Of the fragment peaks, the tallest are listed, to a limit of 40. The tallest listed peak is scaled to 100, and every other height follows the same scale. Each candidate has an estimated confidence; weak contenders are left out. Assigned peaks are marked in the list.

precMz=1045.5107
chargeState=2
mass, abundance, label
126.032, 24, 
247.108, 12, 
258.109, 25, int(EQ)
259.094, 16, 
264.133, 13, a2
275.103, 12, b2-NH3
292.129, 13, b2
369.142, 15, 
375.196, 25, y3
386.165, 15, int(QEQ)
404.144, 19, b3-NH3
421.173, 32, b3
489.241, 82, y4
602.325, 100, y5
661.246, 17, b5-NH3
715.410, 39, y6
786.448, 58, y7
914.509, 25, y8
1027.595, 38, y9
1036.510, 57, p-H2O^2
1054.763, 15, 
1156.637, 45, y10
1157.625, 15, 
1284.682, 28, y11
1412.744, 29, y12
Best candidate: QYEQEQQELQAIINNNK
Confidence: 99%
Mods: none; Elemental formula: C88H140N26O33; Calculated monoisotopic mass: 2089.0076 Da; Share of listed intensity explained: 87%; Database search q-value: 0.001; Stretches of unproven order: Q1-Y2, Q4-E5, N15-K17

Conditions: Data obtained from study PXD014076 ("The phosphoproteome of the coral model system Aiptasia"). The biological material was derived from Exaiptasia diaphana. Sample details: material: whole anemones; extract: TiO2 phosphopeptide enrichment after high pH fractionation. The proteins underwent trypsin digestion. Fragment peaks have been charge-reduced to 1+ wherever their charge could be determined.